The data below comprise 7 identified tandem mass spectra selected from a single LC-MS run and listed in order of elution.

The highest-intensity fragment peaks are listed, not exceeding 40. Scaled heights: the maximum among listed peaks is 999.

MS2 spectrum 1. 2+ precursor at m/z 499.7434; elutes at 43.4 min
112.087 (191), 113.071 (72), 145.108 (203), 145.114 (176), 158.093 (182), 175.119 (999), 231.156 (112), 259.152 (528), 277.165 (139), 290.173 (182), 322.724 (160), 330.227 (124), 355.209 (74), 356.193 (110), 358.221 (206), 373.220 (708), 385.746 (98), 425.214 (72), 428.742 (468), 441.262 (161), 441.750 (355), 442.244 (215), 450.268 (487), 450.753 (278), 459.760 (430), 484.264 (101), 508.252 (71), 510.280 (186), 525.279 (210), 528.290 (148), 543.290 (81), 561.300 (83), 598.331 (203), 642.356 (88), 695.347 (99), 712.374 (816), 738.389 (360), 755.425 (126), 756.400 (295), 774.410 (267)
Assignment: (+144.10)-NVTS(+79.97)PTR
Probability: 0.90
Alternative assignments: (+144.10)-NVT(+79.97)SPTR 0.05
What each peak is for the leading candidate: 175.119 is y1 +R | 373.220 is y3 +PT | 259.152 is b1 +(+144.10)-N | 358.221 is b2 +V | 158.093 is y1-NH3 | 355.209 is y3-H2O | 356.193 is y3-NH3 | 543.290 is y5-H3PO4 | 642.356 is y6-H3PO4 | 441.262 is b3-H2O | 442.244 is b3-NH3 | 528.290 is b4-H3PO4 | 231.156 is a1 | 330.227 is a2 | 450.753 is parent-H3PO4^2+ | 112.087 is immonium R-NH3 | 145.108 is cleaved tag

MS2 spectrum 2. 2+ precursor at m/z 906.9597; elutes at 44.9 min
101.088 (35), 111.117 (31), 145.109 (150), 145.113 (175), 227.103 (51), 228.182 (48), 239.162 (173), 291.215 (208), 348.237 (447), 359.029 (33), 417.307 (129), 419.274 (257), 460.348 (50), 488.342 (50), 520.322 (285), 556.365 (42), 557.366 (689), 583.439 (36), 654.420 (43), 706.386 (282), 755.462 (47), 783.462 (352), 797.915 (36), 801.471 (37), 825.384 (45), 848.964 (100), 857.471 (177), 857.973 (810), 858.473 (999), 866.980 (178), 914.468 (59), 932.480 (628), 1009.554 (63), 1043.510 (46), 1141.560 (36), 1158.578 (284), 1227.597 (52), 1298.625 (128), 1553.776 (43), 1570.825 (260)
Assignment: (+144.10)-K(+144.10)AS(+79.97)PEPEGETAGK(+144.10)
Probability: 0.99
What each peak is: 291.215 is y1 +K(+144.10) | 348.237 is y2 +G | 419.274 is y3 +A | 520.322 is y4 +T | 706.386 is y6 +GE | 932.480 is y8 +PE | 1158.578 is y10 +PE | 417.307 is b1 +(+144.10)-K(+144.10) | 488.342 is b2 +A | 914.468 is y8-H2O | 1043.510 is y9-H2O | 1141.560 is y10-NH3 | 1227.597 is y11-H3PO4 | 1298.625 is y12-H3PO4 | 557.366 is b3-H3PO4 | 654.420 is b4-H3PO4 | 783.462 is b5-H3PO4 | 1009.554 is b7-H3PO4 | 460.348 is a2 | 857.973 is parent-H3PO4^2+ | 227.103 is internal PE | 145.109 is cleaved tag | 858.473 is parent-H3PO4^2+ isotope

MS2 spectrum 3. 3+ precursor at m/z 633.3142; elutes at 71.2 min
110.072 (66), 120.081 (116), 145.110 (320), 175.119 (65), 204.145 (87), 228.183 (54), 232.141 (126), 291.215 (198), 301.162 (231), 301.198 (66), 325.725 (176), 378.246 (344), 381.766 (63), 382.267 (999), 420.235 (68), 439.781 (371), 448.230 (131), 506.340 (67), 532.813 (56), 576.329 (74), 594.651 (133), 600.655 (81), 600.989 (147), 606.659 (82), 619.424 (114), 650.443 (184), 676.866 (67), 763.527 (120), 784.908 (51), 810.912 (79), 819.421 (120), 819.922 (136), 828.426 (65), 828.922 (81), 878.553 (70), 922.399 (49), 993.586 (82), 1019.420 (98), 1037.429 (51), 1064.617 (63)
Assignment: (+144.10)-SS(+79.97)FSNSADDIK(+144.10)SK(+144.10)
Probability: 0.95
What each peak is: 291.215 is y1 +K(+144.10) | 378.246 is y2 +S | 650.443 is y3 +K(+144.10) | 325.725 is y3^2+ | 763.527 is y4 +I | 382.267 is y4^2+ | 878.553 is y5 +D | 439.781 is y5^2+ | 993.586 is y6 +D | 1064.617 is y7 +A | 532.813 is y7^2+ | 576.329 is y8^2+ +S | 676.866 is y10^2+ +SN | 232.141 is b1 +(+144.10)-S | 784.908 is y12-H3PO4^2+ | 301.162 is b2-H3PO4 | 448.230 is b3-H3PO4 | 922.399 is b8-H3PO4 | 1037.429 is b9-H3PO4 | 204.145 is a1 | 600.655 is parent-H3PO4^3+ | 120.081 is immonium F | 145.110 is cleaved tag | 600.989 is parent-H3PO4^3+ isotope

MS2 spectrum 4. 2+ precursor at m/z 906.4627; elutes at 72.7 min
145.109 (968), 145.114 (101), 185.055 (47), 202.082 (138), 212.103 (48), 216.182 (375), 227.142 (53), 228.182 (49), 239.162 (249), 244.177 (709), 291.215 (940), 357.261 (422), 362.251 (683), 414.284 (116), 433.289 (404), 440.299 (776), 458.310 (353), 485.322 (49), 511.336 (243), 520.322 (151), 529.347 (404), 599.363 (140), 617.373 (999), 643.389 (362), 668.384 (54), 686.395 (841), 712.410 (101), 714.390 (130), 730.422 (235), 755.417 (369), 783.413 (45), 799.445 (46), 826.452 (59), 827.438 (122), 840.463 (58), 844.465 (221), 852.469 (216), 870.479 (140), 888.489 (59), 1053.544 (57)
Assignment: (+144.10)-VLTANSNPSS(+79.97)PSAAK(+144.10)
Probability: 0.90
Alternative assignments: (+144.10)-VLTANSNPS(+79.97)SPSAAK(+144.10) 0.05
What each peak is for the leading candidate: 291.215 is y1 +K(+144.10) | 362.251 is y2 +A | 433.289 is y3 +A | 520.322 is y4 +S | 617.373 is y5 +P | 244.177 is b1 +(+144.10)-V | 357.261 is b2 +L | 458.310 is b3 +T | 529.347 is b4 +A | 643.389 is b5 +N | 730.422 is b6 +S | 844.465 is b7 +N | 599.363 is y5-H2O | 686.395 is y6-H3PO4 | 870.479 is y8-H3PO4 | 440.299 is b3-H2O | 511.336 is b4-H2O | 712.410 is b6-H2O | 826.452 is b7-H2O | 827.438 is b7-NH3 | 216.182 is a1 | 202.082 is internal NS | 212.103 is internal NP | 145.109 is cleaved tag

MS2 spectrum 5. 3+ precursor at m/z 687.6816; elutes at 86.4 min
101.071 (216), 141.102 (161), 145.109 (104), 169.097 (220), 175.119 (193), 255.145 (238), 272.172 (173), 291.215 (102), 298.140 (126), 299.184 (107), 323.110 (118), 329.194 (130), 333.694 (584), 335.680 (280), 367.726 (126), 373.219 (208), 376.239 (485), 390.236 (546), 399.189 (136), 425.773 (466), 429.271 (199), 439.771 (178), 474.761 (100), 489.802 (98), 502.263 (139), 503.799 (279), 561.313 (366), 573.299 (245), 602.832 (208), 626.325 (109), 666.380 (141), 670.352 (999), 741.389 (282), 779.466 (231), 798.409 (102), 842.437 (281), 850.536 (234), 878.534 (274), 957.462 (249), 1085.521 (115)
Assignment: (+144.10)-QRPAS(+79.97)LVQDTAPAETPR
Probability: 0.99
What each peak is: 175.119 is y1 +R | 272.172 is y2 +P | 373.219 is y3 +T | 502.263 is y4 +E | 573.299 is y5 +A | 670.352 is y6 +P | 335.680 is y6^2+ | 741.389 is y7 +A | 842.437 is y8 +T | 957.462 is y9 +D | 1085.521 is y10 +Q | 429.271 is b2 +(+144.10)-QR | 299.184 is b4^2+ +PA | 255.145 is y2-NH3 | 666.380 is b5-H3PO4 | 333.694 is b5-H3PO4^2+ | 779.466 is b6-H3PO4 | 390.236 is b6-H3PO4^2+ | 878.534 is b7-H3PO4 | 439.771 is b7-H3PO4^2+ | 503.799 is b8-H3PO4^2+ | 561.313 is b9-H3PO4^2+ | 141.102 is internal PA-CO | 169.097 is internal PA | 298.140 is internal PAE | 399.189 is internal PAET | 101.071 is immonium Q | 145.109 is cleaved tag

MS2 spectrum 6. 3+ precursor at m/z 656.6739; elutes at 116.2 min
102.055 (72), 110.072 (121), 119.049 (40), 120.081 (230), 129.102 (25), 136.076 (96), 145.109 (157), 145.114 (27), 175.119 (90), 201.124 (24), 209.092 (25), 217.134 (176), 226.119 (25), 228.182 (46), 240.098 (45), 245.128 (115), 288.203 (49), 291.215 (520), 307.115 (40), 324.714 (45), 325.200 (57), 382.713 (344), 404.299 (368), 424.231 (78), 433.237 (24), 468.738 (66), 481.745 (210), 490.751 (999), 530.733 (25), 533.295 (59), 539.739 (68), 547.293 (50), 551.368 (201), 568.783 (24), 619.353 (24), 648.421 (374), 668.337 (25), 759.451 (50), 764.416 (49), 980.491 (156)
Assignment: (+144.10)-K(+144.10)YS(+79.97)DTDIEPFLK(+144.10)
Probability: 0.99
What each peak is: 291.215 is y1 +K(+144.10) | 404.299 is y2 +L | 551.368 is y3 +F | 648.421 is y4 +P | 324.714 is y4^2+ | 539.739 is b6^2+ | 759.451 is y5-H2O | 325.200 is b3-H3PO4^2+ | 764.416 is b4-H3PO4 | 382.713 is b4-H3PO4^2+ | 433.237 is b5-H3PO4^2+ | 980.491 is b6-H3PO4 | 490.751 is b6-H3PO4^2+ | 530.733 is b6-H2O^2+ | 547.293 is b7-H3PO4^2+ | 217.134 is internal PF-CO | 245.128 is internal PF | 102.055 is immonium E | 120.081 is immonium F | 136.076 is immonium Y | 145.109 is cleaved tag

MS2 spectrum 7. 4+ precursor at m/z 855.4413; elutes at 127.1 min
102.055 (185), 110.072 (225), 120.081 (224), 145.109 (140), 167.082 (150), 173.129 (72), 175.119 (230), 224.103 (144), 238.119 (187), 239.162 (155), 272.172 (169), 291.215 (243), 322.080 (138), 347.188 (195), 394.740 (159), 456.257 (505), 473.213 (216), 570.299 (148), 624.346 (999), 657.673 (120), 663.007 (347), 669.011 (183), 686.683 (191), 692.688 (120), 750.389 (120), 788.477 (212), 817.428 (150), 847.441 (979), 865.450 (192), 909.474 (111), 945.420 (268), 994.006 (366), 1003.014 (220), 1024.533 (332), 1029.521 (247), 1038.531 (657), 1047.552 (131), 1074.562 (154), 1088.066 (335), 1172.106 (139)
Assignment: (+144.10)-LEK(+144.10)EPEEGMRESITSAVVSLPGS(+79.97)PAPSPR
Probability: 0.90
What each peak is: 175.119 is y1 +R | 272.172 is y2 +P | 456.257 is y4 +PS | 624.346 is y6 +PA | 945.420 is y9 +PGS(+79.97) | 473.213 is y9^2+ | 788.477 is b4 | 394.740 is b4^2+ | 1003.014 is b15^2+ | 669.011 is b15^3+ | 1038.531 is b16^2+ +A | 692.688 is b16^3+ | 1088.066 is b17^2+ +V | 347.188 is y7-H3PO4^2+ | 750.389 is y8-H3PO4 | 847.441 is y9-H3PO4 | 1047.552 is y11-H3PO4 | 994.006 is b15-H2O^2+ | 1029.521 is b16-H2O^2+ | 1172.106 is b19-H2O^2+ | 322.080 is internal PGS(+79.97) | 102.055 is immonium E | 145.109 is cleaved tag

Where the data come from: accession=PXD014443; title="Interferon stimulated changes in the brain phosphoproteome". Taxonomy: Mus musculus. Proteolysis was carried out with trypsin. Spectra from Q Exactive.